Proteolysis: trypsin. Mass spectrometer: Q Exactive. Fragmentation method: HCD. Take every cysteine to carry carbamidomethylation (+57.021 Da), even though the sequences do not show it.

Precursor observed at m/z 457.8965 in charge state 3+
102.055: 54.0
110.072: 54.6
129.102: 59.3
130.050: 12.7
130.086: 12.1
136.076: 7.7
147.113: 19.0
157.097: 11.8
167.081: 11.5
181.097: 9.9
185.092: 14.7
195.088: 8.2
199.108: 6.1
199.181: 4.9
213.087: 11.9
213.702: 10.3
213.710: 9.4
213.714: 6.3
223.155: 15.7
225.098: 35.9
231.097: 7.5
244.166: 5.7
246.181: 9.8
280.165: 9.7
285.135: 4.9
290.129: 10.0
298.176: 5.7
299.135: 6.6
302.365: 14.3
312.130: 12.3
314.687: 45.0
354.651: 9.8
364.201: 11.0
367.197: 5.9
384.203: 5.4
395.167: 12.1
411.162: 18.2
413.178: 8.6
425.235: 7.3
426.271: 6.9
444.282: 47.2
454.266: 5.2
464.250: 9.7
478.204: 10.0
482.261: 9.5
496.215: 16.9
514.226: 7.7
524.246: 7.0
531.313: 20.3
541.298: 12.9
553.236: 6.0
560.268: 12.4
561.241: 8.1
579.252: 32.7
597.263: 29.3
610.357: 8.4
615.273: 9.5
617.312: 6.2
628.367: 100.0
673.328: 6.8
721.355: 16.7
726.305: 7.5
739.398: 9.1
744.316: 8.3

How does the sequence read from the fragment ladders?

The precursor's neutral mass is 1370.668 Da, given m/z 457.8965 and charge 3+.

With water plus a proton (19.018) as the starting point, the y ladder from the C-terminus reads:
y1 147.113: +128.095 = K
y2 246.181: +99.068 = V
y4 444.282: +198.101 = possibly P + T (order not shown)
y5 531.313: +87.031 = S
y6 628.367: +97.054 = P
Subtracting the last y ion from MH+: 743.31 = an open gap

b series from the N-terminal end, starting value H+ (1.007):
b2 225.098: +224.091 = possibly H + S (order not shown)
b3 312.130: +87.032 = S
b4 413.178: +101.048 = T
b5 514.226: +101.048 = T
b6 615.273: +101.047 = T
b7 744.316: +129.043 = E

Result: {224.091}STTTEPS{198.101}VK, incomplete where a mass is shown.

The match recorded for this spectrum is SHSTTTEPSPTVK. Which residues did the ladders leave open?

224.091: SH, 224.091 by calculation
198.101: PT, 198.100 by calculation
Calculated mass 1370.668 Da; observed 1370.668 Da.

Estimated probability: 99%
Interpreted peaks:
ion	m/z
y6	628.367
y1-H2O	129.102
Imm-H	110.072
Imm-E	102.055
y4	444.282
y6(2+)	314.687
b2	225.098
b6-H2O	597.263
y5	531.313
y1	147.113
b5-H2O	496.215
int PS	185.092
b3	312.130
y1-NH3	130.086
b4-H2O	395.167
int TE-H2O	213.087
int PS-CO	157.097
int PS-H2O	167.081
int PT-H2O	181.097
y2	246.181
int PTV-H2O	280.165
int PSPTV	482.261
b6	615.273
y7-H2O	739.398
b4	413.178
y6-H2O	610.357
b7	744.316
b5	514.226
b7-H2O	726.305
int TE	231.097
y4-H2O	426.271
b6-H2O(2+)	299.135
int PT	199.108
int PTV	298.176